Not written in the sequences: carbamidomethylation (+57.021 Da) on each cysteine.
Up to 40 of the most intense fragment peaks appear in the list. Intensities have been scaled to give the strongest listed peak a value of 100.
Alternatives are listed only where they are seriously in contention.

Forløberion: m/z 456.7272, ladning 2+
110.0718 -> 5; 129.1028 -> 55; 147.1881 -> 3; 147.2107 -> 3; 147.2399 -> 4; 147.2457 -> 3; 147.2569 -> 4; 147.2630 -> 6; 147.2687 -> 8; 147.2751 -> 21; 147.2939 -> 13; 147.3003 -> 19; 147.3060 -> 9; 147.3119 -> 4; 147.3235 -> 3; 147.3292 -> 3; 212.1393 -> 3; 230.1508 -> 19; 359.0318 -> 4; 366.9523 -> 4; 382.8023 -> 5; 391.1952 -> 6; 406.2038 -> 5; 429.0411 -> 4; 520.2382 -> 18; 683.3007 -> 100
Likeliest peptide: TKYESER (confidence 0.98)
Modifications: none
Calculated mass: 911.4349 Da
Mass error: +5.5 ppm
Intensity explained: 46%
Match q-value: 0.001
Observed mass: 911.440 Da
Annotated peaks: 212.14 is b2-H2O, 230.15 is b2, 391.20 is y3, 406.20 is y6^2+, 520.24 is y4, 683.30 is y5

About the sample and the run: Protease: trypsin. Note that the data were acquired on Orbitrap Fusion Lumos with HCD fragmentation.